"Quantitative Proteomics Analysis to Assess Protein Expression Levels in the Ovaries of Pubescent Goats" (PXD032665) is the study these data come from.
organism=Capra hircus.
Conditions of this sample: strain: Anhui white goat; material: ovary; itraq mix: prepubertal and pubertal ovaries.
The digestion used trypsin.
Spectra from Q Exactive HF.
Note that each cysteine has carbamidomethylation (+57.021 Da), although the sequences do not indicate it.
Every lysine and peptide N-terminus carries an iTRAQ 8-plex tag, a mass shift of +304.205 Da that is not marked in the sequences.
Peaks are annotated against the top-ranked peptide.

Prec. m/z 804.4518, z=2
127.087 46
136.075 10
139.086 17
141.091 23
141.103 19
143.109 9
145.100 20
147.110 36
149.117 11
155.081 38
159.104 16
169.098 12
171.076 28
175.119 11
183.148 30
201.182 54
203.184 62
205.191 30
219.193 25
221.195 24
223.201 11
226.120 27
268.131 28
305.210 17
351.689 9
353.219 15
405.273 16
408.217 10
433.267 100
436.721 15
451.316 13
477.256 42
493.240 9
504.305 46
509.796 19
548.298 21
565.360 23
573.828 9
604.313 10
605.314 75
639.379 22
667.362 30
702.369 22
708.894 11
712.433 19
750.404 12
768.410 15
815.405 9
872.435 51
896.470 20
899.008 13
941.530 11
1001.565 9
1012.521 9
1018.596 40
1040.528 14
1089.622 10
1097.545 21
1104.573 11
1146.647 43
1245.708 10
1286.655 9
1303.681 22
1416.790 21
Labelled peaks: y1 +K 451.316, y3 +GG 565.360, y4 +F 712.433, y6 +TQ 941.530, y7 +Y 1104.573, b1 +Q 433.267, b2 +A 504.305, b3 +Y 667.362, b4 +T 768.410, b5 +Q 896.470, b4-H2O 750.404, a1 405.273, a3 639.379, Imm-Y 136.075, cleaved tag 305.210
Top candidate: QAYTQFGGK
Est. probability: 0.99
Mass error: -2.4 ppm; Cleavages seen: 7 of 8; From protein: Proteasome subunit alpha type (PSMA4, A0A452EAB1); Species: Capra hircus